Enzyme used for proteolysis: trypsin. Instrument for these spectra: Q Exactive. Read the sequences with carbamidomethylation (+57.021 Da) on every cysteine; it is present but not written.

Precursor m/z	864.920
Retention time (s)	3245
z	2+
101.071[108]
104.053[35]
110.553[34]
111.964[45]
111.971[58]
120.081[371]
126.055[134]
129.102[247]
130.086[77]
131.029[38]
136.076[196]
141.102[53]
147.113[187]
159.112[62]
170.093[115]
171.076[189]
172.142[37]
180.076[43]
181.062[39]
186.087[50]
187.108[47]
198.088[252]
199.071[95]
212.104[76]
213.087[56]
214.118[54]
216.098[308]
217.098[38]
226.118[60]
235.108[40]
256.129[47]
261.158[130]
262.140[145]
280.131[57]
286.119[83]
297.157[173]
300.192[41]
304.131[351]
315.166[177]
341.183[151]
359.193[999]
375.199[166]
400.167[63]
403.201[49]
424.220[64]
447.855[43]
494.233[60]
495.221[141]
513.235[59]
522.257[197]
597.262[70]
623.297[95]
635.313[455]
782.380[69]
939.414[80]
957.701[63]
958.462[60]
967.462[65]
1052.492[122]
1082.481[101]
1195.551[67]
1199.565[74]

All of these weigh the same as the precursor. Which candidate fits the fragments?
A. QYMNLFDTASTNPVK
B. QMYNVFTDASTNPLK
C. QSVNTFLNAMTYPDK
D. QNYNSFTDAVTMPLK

Option C, QSVNTFLNAMTYPDK. A count of matched b and y ions gives 1 for A, 1 for B, 10 for C and 1 for D.

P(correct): 99%
Interpreted peaks:
101.071: a1+
104.053: imm(M)
120.081: imm(F)
129.102: y1-H2O+
130.086: y1-NH3+
136.076: imm(Y)
147.113: y1+
159.112: internal SV-CO
186.087: internal NA
187.108: internal SV
198.088: b2-H2O+
199.071: b2-NH3+
213.087: internal PD
214.118: internal VN
216.098: b2+
262.140: y2+
286.119: internal AMT-H2O
297.157: b3-H2O+
304.131: internal AMT
315.166: b3+
341.183: y3-H2O+
359.193: y3+
375.199: internal FLN
513.235: b5-NH3+
522.257: y4+
623.297: y5+
939.414: y8+
958.462: b9-NH3+
1052.492: y9+
1199.565: y10+
Probably co-isolated: FSSVLIDGQFPNYNK (2+), giving b2+ 235.108, y2+ 261.158, y3+ 424.220, y5+ 635.313, y6+ 782.380, y8+ 967.462, y9+ 1082.481